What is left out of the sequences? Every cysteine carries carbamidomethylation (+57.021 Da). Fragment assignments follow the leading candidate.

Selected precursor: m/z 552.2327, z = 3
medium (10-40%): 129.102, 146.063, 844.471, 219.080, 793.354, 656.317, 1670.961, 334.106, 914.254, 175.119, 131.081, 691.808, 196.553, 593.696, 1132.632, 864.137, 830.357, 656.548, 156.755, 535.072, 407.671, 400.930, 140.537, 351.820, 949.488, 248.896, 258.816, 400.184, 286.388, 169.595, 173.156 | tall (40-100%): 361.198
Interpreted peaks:
  175.119 y1
  219.080 b2
  334.106 b3
  361.198 y2
  793.354 y6
Best hit: MSDMGPDKTDTDWR [0.90]
Modifications: none; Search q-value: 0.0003; Organism: Sparus aurata; Observed mass: 1653.676 Da

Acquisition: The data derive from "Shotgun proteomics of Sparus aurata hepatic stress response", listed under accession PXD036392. organism=Sparus aurata. The protease used was trypsin. Mass spectrometer: Q Exactive.